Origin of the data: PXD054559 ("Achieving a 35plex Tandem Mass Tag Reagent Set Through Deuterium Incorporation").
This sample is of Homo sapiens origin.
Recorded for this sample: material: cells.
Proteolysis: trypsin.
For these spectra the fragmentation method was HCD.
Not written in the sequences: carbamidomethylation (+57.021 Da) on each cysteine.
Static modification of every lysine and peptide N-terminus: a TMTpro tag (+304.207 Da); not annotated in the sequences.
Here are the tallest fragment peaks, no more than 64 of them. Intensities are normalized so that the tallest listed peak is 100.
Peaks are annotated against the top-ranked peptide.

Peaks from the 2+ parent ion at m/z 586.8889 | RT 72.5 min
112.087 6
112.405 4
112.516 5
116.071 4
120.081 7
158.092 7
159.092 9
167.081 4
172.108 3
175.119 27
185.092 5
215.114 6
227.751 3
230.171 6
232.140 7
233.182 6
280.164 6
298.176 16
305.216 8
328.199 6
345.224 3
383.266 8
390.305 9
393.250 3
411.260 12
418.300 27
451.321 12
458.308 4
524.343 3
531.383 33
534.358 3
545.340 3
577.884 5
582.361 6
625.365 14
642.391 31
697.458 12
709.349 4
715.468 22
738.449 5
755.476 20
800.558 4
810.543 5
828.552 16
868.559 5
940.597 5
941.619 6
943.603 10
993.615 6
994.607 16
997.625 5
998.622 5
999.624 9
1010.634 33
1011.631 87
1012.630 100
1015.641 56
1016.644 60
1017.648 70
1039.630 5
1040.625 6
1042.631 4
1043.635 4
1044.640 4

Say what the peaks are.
{"y1 +R": 175.119, "y2 +G": 232.140, "y3 +I": 345.224, "y4 +L": 458.308, "y5 +S": 545.340, "y6 +P": 642.391, "y7 +L": 755.476, "b1 +L": 418.300, "b2 +L": 531.383, "b4 +PS": 715.468, "b5 +L": 828.552, "y1-NH3": 158.092, "y2-NH3": 215.114, "y3-NH3": 328.199, "y6-NH3": 625.365, "y7-NH3": 738.449, "b4-H2O": 697.458, "b5-H2O": 810.543, "a1": 390.305, "a5": 800.558, "parent-H2O^2+": 577.884, "internal LPS-H2O": 280.164, "internal LPS": 298.176, "internal LPSL": 411.260, "imm. R-NH3": 112.087, "intact tag": 305.216}

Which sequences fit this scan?
LLPSLIGR
Conf.: firm, 99%
Not ruled out: -

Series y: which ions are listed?
y1, y2, y3, y4, y5, y6 and y7.

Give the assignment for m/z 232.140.
The annotation at m/z 232.140 is y2, which stands for the last 2 residues (GR), charge 1+.

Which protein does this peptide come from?
Ribosomal L1 domain-containing protein 1 (RSL1D1, O76021), residues 164 to 171.

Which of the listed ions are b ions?
b1, b2, b4 and b5.